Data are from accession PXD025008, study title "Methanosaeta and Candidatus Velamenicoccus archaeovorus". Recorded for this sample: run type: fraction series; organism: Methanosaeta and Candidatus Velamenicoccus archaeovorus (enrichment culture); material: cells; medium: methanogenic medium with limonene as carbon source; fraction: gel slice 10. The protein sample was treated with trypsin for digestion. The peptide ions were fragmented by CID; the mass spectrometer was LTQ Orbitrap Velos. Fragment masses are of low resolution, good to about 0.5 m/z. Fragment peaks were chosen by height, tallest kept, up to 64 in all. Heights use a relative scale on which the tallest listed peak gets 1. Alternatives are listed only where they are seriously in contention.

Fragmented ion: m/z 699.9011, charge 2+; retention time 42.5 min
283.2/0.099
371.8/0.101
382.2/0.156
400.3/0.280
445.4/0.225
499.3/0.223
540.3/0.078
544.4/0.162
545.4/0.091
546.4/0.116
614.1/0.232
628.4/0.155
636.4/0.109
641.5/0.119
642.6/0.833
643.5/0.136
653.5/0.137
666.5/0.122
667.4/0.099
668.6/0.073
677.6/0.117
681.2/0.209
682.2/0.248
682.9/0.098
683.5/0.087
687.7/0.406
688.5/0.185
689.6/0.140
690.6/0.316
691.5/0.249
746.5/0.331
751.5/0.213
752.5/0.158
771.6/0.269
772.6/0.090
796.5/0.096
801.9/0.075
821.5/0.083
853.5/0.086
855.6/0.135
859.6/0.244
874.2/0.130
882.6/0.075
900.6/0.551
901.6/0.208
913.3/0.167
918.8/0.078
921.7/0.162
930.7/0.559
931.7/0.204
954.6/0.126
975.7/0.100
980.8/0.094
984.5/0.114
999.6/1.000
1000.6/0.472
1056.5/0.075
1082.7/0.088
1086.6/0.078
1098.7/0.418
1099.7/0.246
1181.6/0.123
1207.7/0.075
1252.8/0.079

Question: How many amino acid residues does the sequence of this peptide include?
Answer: 14 amino acid residues.

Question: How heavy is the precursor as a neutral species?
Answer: The value is 1397.788 Da, the product of (m/z − 1.00728) and 2.

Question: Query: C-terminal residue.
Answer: Lysine, written K.

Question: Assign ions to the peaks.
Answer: 445.4 is y(5), 544.4 is y(6) +V, 771.6 is y(8) +QV, 900.6 is y(9) +E, 999.6 is y(10) +V, 1098.7 is y(11) +V, 614.1 is y(12)²⁺ +K, 642.6 is y(13)²⁺ +G, 400.3 is b(4), 499.3 is b(5) +V, 628.4 is b(6) +E, 855.6 is b(8) +QV, 954.6 is b(9) +V, 1082.7 is b(11) +GA, 1181.6 is b(12) +V, 1252.8 is b(13) +A, 882.6 is y(9)-H2O, 283.2 is b(3)-H2O, 382.2 is b(4)-H2O, 690.6 is prec-H2O²⁺, 772.6 is y(8) 13C, 901.6 is y(9) 13C, 1000.6 is y(10) 13C, 1099.7 is y(11) 13C

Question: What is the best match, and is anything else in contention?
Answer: DGKVVEQVVGAVAK
ID confidence: 99%